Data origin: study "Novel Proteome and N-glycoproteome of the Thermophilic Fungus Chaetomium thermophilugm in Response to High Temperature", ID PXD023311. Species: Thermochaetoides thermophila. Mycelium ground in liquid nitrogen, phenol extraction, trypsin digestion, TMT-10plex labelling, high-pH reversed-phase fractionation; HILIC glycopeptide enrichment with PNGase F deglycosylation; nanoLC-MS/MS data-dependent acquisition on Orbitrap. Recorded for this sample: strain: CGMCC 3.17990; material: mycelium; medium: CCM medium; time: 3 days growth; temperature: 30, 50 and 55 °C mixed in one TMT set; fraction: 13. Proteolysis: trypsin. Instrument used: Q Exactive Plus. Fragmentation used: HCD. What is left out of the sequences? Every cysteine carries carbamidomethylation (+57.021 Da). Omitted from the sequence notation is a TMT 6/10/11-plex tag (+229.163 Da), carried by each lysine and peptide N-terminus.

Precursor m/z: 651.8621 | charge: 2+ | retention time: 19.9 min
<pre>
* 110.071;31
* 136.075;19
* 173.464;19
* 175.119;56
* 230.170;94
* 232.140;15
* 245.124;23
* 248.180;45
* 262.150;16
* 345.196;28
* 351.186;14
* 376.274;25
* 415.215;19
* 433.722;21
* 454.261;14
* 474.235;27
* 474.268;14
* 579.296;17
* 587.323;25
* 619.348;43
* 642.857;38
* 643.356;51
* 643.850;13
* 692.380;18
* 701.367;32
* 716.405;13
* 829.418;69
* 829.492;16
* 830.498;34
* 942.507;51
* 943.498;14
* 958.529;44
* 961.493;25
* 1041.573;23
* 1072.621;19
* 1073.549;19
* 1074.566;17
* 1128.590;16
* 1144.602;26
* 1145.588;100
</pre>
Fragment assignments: y1 +R (175.119), y2 +S (262.150), y6 (716.405), y7 +L (829.492), y8 +E (958.529), b1 +D (345.196), b2 +E (474.235), b3 +L (587.323), b4 +N (701.367), b5 +Q (829.418), b6 +L (942.507), b7 +V (1041.573), y2-NH3 (245.124), precursor-H2O++ (642.857), precursor-NH3++ (643.356), cleaved tag (230.170)
Top hit: DELNQLVSR
Certainty: 99%
Competing matches: none
Monoisotopic mass: 1301.7142 Da; Error: -3.5 ppm; Share of listed intensity explained: 50%; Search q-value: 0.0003; Protein: Putative phosphoinositide binding protein (CTHT_0022160, G0S411); Position in protein: 244-252